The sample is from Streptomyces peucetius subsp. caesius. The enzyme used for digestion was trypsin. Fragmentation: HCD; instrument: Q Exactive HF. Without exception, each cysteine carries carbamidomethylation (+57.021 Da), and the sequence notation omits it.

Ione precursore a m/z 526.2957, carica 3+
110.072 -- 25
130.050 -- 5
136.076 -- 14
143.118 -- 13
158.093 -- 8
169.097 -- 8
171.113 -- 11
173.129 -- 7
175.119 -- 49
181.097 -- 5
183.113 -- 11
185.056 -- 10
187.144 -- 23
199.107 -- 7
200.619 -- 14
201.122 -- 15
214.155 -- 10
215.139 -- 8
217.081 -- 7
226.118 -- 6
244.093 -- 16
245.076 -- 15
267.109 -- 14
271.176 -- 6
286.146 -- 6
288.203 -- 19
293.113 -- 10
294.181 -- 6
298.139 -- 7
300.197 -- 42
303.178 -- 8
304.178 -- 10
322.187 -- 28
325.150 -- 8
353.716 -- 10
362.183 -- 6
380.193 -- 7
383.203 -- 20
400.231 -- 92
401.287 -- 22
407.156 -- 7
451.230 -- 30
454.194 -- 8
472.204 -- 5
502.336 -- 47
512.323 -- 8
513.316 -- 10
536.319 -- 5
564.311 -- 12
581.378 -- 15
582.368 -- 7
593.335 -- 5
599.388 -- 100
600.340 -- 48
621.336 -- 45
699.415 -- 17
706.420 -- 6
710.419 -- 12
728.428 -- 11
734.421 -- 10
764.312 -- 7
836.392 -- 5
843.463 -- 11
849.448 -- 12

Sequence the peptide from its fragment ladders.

The precursor has m/z 526.2957 and charge 3+, which gives a neutral mass of 1575.865 Da.

y ladder (C-terminus first), start = water + proton (19.018):
y1 175.119: +156.101 = R
y2 288.203: +113.084 = L/I
y3 401.287: +113.084 = L/I
y4 502.336: +101.049 = T
y5 599.388: +97.052 = P
y6 728.428: +129.040 = E
y7 843.463: +115.035 = D
Last y ion to MH+: 733.41 = a gap, left open

b series (read from the N-terminus; start 1.007, a proton):
b(n) 322.187: +321.180 = a gap, left open
b(n) 451.230: +129.043 = E
b(n) 564.311: +113.081 = L/I
b(n) 621.336: +57.025 = G
b(n) 734.421: +113.085 = L/I
b(n) 849.448: +115.027 = D

These singly charged ions give only part of the sequence: [321.180 Da]ELGLDEPTLLR. L = Leu or Ile.

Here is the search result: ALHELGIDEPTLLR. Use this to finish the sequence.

321.180 Da is ALH, whose residues add up to 321.180.
Its calculated mass is 1575.862 Da, and the precursor gives 1575.865.

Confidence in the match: 99%
Ions assigned:
| m/z | ion |
|---|---|
| 599.388 | y(5) |
| 175.119 | y(1) |
| 502.336 | y(4) |
| 621.336 | b(6) |
| 300.197 | y(5)(2+) |
| 451.230 | b(4) |
| 322.187 | b(3) |
| 110.072 | immonium H |
| 187.144 | int. TL-28 |
| 401.287 | y(3) |
| 288.203 | y(2) |
| 581.378 | y(5)-18 |
| 245.076 | int. DE |
| 267.109 | int. HE |
| 143.118 | int. LG-28 |
| 564.311 | b(5) |
| 849.448 | b(8) |
| 710.419 | y(6)-18 |
| 843.463 | y(7) |
| 171.113 | int. LG |
| 728.428 | y(6) |
| 734.421 | b(7) |
| 304.178 | b(3)-18 |
| 215.139 | int. TL |
| 158.093 | y(1)-17 |
| 380.193 | int. LHE |
| 217.081 | int. DE-28 |
| 199.107 | int. PT |
| 226.118 | b(4)(2+) |
| 271.176 | y(2)-17 |
| 362.183 | int. LHE-18 |
| 706.420 | a(7) |
| 536.319 | a(5) |
| 181.097 | int. PT-18 |
Probable co-eluting peptide: EVNEYEIVSIPGAR, charge 3, m/z 525.94; its peaks: y(3) 303.178, y(4) 400.231, b(4) 472.204, y(5) 513.316, y(7) 699.415, b(6) 764.312